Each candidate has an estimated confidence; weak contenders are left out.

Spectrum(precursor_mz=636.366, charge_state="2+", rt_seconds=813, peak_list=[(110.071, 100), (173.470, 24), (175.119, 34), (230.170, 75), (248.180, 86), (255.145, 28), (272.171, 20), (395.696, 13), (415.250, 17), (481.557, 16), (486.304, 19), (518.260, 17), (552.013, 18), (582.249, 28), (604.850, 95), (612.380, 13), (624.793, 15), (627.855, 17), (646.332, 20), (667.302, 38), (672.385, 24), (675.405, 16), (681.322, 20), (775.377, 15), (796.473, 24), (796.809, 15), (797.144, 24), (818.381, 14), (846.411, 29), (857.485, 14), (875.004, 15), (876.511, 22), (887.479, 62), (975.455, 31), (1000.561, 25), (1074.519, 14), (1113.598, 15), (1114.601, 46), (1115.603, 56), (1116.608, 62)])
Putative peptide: (+229.16)-GQSGITNIPR, probability 99%
Mods: a TMT 6/10/11-plex tag on the N-terminus | Elemental formula: C51[13C]4H95N16[15N]O17 | Monoisotopic mass: 1270.7196 Da | Explained intensity: 25% | Bond coverage: 5 of 9 | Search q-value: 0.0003 | Protein's organism: Chaetomium thermophilum | Neutral mass: 1270.717 Da | Stretches of unproven order: G1-Q2, S3-I5, T6-N7
Peak annotations:
y1 175.12
intact tag 230.17
y2-17 255.15
y2 272.17
b2 415.25
precursor-17^2+ 627.86
b5 672.39
y8 857.49
b7 887.48
b8 1000.56

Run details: Taxon: Thermochaetoides thermophila. Protein digestion was performed with trypsin. MS2 spectra: HCD, acquired on Q Exactive Plus.